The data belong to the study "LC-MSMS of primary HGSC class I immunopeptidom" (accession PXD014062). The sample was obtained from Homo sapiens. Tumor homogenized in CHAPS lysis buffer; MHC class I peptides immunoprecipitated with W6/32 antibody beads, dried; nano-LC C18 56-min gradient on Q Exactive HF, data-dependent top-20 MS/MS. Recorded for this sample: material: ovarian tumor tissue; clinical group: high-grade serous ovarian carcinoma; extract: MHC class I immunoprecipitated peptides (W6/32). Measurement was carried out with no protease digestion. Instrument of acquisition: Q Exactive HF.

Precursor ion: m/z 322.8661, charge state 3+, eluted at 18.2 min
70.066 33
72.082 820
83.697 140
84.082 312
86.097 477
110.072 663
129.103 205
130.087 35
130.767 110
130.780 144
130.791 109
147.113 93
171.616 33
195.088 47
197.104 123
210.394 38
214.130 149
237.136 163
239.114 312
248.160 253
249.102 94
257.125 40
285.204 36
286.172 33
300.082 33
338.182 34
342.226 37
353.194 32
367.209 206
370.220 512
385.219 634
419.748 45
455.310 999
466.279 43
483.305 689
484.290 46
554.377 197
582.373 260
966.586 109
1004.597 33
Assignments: [(147.113, "y1"), (248.160, "y2"), (385.219, "y3"), (484.290, "y4"), (214.130, "b2"), (370.220, "b4"), (483.305, "b5"), (582.373, "b6"), (129.103, "y1-H2O"), (130.087, "y1-NH3"), (367.209, "y3-H2O"), (197.104, "b2-NH3"), (353.194, "b4-NH3"), (466.279, "b5-NH3"), (285.204, "a3"), (342.226, "a4"), (455.310, "a5"), (554.377, "a6"), (966.586, "precursor"), (237.136, "int. VH"), (239.114, "int. HT"), (338.182, "int. VHT"), (72.082, "imm(V)"), (84.082, "imm(K-NH3)"), (86.097, "imm(L/I)"), (110.072, "imm(H)")]
Candidates: {"GRVGLVHTK": "99%"}
Formula: C42H75N15O11 | Calculated mass: 965.5770 Da | Precursor mass error: -0.6 ppm | Backbone bonds with an ion: 6 of 8 | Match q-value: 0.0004 | From protein: SH3 domain-binding protein 4 (SH3BP4, Q9P0V3) | Residues: 709-717 | Observed mass: 965.576 Da | Stretches of unproven order: G1-R2, V3-G4